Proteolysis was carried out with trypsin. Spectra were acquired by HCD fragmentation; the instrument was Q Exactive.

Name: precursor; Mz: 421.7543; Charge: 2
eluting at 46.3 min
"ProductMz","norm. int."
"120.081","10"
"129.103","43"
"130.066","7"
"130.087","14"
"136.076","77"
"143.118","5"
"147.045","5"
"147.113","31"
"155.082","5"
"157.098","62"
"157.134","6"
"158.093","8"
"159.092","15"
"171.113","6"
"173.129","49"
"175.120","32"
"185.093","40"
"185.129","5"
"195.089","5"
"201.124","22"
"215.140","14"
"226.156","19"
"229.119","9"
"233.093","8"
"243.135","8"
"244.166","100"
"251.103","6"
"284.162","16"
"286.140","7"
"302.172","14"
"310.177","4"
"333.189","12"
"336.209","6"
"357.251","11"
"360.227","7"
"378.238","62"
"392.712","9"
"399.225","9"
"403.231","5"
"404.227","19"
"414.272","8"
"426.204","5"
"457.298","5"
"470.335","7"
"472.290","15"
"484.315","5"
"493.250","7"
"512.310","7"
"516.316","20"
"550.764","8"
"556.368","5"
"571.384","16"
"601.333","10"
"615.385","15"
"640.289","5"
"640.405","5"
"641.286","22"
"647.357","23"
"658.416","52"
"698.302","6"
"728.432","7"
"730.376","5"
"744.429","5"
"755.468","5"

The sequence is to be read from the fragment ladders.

Precursor (2+) at m/z 421.7543: neutral mass 841.494 Da.

y ions in order from the C-terminus, measured from water plus a proton (19.018):
y1 147.113: +128.095 = K
y2 244.166: +97.053 = P
y3 357.251: +113.085 = L/I
y4 470.335: +113.084 = L/I
y5 571.384: +101.049 = T
y6 658.416: +87.032 = S
y7 755.468: +97.052 = P
Subtract the last y ion from the whole peptide (MH+): 87.03 = S

Assigned peptide SPSTLLPK, theoretical mass 841.491 Da. Caveat: nothing in these steps tells L from I.

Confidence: 0.99
Ion assignments:
| m/z | ion |
|---|---|
| 129.103 | y1-H2O+ |
| 130.087 | y1-NH3+ |
| 147.113 | y1+ |
| 157.098 | a2+ |
| 185.093 | b2+ |
| 226.156 | y2-H2O+ |
| 244.166 | y2+ |
| 284.162 | STL-H2O internal |
| 286.140 | PST internal |
| 302.172 | STL internal |
| 357.251 | y3+ |
| 378.238 | y7++ |
| 399.225 | PSTL internal |
| 470.335 | y4+ |
| 512.310 | PSTLL internal |
| 571.384 | y5+ |
| 640.405 | y6-H2O+ |
| 658.416 | y6+ |
| 755.468 | y7+ |